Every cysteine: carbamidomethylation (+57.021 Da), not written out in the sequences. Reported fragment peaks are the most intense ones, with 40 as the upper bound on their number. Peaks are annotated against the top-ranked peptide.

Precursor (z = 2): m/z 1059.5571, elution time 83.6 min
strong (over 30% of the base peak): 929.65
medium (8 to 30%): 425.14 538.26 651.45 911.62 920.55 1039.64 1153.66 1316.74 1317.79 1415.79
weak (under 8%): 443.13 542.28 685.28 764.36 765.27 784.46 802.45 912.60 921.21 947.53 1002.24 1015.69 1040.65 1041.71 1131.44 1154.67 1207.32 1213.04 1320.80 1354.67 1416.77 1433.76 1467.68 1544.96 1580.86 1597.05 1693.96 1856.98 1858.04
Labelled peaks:
y3+: 425.14
y4+: 538.26
y5+: 651.45
b6-H2O+: 685.28
b7-H2O+: 784.46
b7+: 802.45
y7+: 911.62
y7+ iso1: 912.60
y15-H2O++: 920.55
y15++: 929.65
b8-H2O+: 947.53
y8+: 1039.64
y8+ iso1: 1040.65
y9+: 1153.66
y9+ iso1: 1154.67
y10+: 1316.74
y10+ iso1: 1317.79
b11+: 1354.67
y11+: 1415.79
y11+ iso1: 1416.77
b12+: 1467.68
y12+: 1544.96
b13+: 1580.86
b14+: 1693.96
b15+: 1856.98
y15+: 1858.04
Proposed peptide: LFPDTEVYNQFLLLYSR 90%
Modified residues: none
Calculated monoisotopic mass: 2117.0833 Da
Explained intensity: 83%
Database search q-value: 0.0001
Species: Trypanosoma brucei
Order not shown by the fragments: L1-F2, P3-T5, S16-R17

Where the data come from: Sample species: Trypanosoma brucei brucei TREU927. Protease used: trypsin. Instrument = LTQ Orbitrap Elite. Fragment masses are of low resolution, good to about 0.5 m/z.